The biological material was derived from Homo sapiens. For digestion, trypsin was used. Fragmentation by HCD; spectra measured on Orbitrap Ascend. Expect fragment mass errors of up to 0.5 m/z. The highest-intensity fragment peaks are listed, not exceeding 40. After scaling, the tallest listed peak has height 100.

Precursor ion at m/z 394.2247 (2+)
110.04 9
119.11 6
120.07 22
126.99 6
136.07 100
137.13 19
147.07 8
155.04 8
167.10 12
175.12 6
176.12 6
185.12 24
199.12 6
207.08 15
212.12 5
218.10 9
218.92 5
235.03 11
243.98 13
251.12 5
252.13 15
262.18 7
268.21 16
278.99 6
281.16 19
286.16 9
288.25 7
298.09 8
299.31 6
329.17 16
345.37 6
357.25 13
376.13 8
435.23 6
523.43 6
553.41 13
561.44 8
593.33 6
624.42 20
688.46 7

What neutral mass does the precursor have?
The expression (m/z − 1.00728) × 2 evaluates to 786.435 Da.

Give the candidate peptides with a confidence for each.
1. YAGDIIK[+8.0142] 0.98

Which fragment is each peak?
155.04 is y(1), 268.21 is y(2), 553.41 is y(5), 624.42 is y(6), 235.03 is b(2), 251.12 is y(2)-NH3, 207.08 is a(2)

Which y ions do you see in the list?
y1, y2, y5 and y6.

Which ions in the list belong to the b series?
b2.

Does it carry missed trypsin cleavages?
Count: 0.

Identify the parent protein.
Probable ATP-dependent RNA helicase DDX46 (DDX46, Q7L014), residues 730 to 736.